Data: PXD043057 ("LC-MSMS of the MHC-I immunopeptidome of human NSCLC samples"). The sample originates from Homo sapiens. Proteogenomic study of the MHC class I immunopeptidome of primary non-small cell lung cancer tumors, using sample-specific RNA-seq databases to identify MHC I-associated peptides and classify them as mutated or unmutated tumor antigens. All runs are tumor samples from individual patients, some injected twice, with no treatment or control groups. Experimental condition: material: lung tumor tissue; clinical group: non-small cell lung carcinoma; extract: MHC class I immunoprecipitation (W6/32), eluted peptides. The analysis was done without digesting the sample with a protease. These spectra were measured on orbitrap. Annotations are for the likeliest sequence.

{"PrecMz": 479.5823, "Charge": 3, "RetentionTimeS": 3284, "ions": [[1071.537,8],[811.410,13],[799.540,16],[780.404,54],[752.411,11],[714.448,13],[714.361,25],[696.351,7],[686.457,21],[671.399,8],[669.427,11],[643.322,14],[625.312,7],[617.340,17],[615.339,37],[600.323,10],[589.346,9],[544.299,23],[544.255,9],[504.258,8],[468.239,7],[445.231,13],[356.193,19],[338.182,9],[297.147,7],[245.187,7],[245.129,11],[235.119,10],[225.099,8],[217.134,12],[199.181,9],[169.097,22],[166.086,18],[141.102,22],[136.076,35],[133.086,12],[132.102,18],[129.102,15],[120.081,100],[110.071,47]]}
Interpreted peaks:
110.071	imm. H
120.081	imm. F
136.076	imm. Y
166.086	y1
235.119	int. PH
504.258	b4
589.346	a5
617.340	b5
752.411	a6
780.404	b6
1071.537	b9
Sequence: RPYSIYPHGVTF - probable, 90%
PTMs: none
Theoretical neutral mass: 1435.7248 Da
Precursor error: +0.2 ppm
Protein match: Coagulation factor V (F5, P12259)
Position in protein: 441-452
Species: Homo sapiens
Neutral mass: 1435.725 Da
Residues whose order the peaks leave open: R1-S4, P7-G9, V10-T11
Further peaks fit a co-eluting peptide: FPAVGMHSL, charge 2, m/z 479.74; its peaks: y1 132.102, b2 245.129, y3 356.193, y5 544.255, y6 643.322, y7 714.361, y8 811.410